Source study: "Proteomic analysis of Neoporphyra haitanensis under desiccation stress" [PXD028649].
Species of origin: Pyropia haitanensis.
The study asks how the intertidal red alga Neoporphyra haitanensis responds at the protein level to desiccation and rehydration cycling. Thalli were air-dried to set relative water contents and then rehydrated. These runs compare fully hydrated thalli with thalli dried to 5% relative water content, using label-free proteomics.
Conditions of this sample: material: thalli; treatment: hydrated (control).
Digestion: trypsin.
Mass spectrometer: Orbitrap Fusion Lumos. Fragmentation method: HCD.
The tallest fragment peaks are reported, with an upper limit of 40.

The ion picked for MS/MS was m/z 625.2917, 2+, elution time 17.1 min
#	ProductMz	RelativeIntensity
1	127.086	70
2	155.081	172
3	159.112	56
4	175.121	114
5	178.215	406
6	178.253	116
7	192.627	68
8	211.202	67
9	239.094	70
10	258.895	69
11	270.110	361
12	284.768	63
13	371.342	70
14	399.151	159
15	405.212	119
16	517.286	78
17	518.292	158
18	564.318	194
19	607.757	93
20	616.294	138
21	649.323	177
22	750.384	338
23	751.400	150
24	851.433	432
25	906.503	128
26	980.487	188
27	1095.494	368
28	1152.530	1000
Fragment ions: y1 175.121, y3 405.212, y4 518.292, y5 649.323, y6 750.384, y7 851.433, y8 980.487, y9 1095.494, y10 1152.530, b2 155.081, b3 270.110, b4 399.151, a2 127.086, prec-H2O++ 616.294
Candidates:
- PGDETTMITER | secure
Matched intensity: 70%
Cleavages seen: 9 of 10
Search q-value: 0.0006
From protein: Uncharacterized protein (I4F81_009066, A0ACC3C8J7)
Location: 132-142
Observed mass: 1248.569 Da
Residues whose order the peaks leave open: T9-E10